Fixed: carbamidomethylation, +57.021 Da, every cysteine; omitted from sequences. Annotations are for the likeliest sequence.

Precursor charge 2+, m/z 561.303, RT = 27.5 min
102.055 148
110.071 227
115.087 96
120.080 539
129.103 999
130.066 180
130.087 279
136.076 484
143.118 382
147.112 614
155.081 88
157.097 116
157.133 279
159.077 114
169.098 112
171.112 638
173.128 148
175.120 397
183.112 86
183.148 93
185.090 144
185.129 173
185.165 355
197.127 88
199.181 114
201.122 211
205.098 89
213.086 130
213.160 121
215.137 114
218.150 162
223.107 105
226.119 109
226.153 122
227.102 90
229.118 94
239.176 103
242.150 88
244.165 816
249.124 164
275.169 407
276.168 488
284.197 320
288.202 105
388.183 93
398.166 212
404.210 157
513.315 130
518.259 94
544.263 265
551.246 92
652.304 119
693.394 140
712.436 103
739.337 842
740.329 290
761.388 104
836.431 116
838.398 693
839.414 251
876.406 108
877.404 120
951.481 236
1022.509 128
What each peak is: 175.120 y1 +R | 276.168 y2 +T | 652.304 y5 +NFD | 739.337 y6 +S | 838.398 y7 +V | 951.481 y8 +I | 1022.509 y9 +A | 171.112 b2 +VA | 284.197 b3 +I | 143.118 a2 | 120.080 immonium F
Best candidate: VAIVSNFDTR (99%)
PTMs: none | Chemical formula: C49H80N14O16 | Theoretical neutral mass: 1120.5877 Da | Backbone bonds with an ion: 7 of 9 | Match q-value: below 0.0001

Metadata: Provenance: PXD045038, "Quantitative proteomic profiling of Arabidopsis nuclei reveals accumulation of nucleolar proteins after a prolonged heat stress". The sample analysed here came from Arabidopsis thaliana. The study asks how heat stress changes the nuclear proteome of Arabidopsis seedlings. Nuclei were isolated from 15-day-old Col-0 seedlings at 22 °C, after 37 °C for 4 h or 24 h, and after 24 h recovery at 22 °C, with three biological replicates each, and analysed by label-free quantification. Conditions of this sample: strain: Col-0; material: seedling nuclei; time: 15-day-old seedlings; medium: MS medium with 1% sucrose; extract: nuclear protein extract. Enzyme: trypsin. Source instrument: Q Exactive Plus.